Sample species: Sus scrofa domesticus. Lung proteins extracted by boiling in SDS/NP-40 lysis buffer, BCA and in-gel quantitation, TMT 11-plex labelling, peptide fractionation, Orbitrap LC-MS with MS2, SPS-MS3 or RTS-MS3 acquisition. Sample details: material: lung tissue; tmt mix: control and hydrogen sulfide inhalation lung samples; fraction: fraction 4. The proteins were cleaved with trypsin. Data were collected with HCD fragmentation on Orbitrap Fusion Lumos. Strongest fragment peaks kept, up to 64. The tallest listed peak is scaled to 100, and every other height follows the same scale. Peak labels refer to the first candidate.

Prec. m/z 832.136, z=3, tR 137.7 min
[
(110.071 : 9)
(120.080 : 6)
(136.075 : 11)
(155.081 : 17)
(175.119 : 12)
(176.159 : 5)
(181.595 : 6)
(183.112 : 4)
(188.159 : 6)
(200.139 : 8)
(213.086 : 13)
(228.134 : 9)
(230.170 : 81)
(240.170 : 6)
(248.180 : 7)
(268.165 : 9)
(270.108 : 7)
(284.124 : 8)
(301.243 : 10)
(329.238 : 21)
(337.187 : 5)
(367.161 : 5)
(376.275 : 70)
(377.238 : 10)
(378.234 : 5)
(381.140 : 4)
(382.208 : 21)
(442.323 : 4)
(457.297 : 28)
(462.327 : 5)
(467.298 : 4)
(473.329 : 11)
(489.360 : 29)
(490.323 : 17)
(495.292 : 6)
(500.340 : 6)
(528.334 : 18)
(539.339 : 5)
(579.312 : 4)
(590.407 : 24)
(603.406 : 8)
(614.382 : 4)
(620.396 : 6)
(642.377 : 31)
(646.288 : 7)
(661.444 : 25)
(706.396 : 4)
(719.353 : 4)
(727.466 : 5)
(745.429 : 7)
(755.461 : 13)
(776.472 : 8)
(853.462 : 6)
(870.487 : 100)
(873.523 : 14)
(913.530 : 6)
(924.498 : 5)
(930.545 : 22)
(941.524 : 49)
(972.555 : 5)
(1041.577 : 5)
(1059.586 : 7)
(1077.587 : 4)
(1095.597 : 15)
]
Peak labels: 870.49 is b6; 230.17 is intact tag; 376.28 is y1; 941.52 is b7; 642.38 is b4; 489.36 is y2; 457.30 is b2; 661.44 is y4; 590.41 is y3; 930.55 is y7; 329.24 is b1; 382.21 is int(PGIN); 528.33 is b3; 155.08 is int(PG); 1095.60 is b9; 873.52 is y6; 755.46 is b5; 213.09 is int(PD); 301.24 is a1; 268.17 is int(PGI); 228.13 is int(NL); 284.12 is int(DAP); 776.47 is y5; 200.14 is int(NL-CO); 270.11 is int(GPD); 1059.59 is y8; 495.29 is int(PGINL); 853.46 is b6-NH3; 913.53 is a7; 500.34 is a3; 727.47 is a5; 1041.58 is y8-H2O; 924.50 is b7-NH3; 614.38 is a4; 1077.59 is b9-H2O
What it could be:
  [TMT6plex]-VQANLDAPGINLEGPDATIK[TMT6plex]: almost certain
Modifications: a TMT 6/10/11-plex tag on the N-terminus and a TMT 6/10/11-plex tag on K20
Calculated monoisotopic mass: 2493.3844 Da